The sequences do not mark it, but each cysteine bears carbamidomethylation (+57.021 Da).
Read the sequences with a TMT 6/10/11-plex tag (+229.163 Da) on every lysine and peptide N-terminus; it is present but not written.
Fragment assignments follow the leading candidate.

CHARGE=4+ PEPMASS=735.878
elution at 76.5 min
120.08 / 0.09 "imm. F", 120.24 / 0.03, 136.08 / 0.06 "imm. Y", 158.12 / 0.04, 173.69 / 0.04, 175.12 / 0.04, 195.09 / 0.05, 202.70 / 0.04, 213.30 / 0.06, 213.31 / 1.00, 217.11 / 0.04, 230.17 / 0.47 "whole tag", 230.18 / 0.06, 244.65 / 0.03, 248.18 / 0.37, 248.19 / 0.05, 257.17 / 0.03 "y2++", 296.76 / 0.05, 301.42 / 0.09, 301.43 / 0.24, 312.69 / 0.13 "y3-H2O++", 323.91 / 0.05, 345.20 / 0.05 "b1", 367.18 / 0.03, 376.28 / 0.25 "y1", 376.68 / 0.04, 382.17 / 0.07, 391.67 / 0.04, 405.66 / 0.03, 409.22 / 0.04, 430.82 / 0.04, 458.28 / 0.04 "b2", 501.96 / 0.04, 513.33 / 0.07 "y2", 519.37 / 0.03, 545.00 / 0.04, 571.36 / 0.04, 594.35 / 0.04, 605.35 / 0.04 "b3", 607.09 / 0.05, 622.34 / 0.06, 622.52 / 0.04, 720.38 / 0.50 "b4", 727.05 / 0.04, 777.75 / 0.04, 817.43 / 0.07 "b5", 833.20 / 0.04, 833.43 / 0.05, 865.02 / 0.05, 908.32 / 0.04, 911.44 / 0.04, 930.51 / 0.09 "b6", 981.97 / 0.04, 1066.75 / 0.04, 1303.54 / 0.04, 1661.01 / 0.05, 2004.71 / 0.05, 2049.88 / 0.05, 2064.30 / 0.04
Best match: DLFDPIIEERHGGYQPSDEHK
Estimated confidence: 90%
Also possible: none found
Monoisotopic mass: 2939.4819 Da
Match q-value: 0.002
Source protein: Creatine kinase B-type (Ckb, Q04447)
Location: 87-107
Species: Mus musculus
Residues the ladder does not order: I7-E19

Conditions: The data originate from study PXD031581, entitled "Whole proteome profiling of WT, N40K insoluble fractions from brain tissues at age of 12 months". Sampled organism(s): Mus musculus. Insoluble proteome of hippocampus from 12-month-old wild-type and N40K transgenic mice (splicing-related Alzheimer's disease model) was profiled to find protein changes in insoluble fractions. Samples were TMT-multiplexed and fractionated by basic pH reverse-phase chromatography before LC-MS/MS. The sample: run type: fraction series; material: hippocampus; time: 12 months of age; extract: RIPA-insoluble fraction (8 M urea, 2% SDS); tmt mix: wild type and N40K transgenic; fraction: 30. Proteins were digested with trypsin. Run on Q Exactive HF, fragmented with HCD.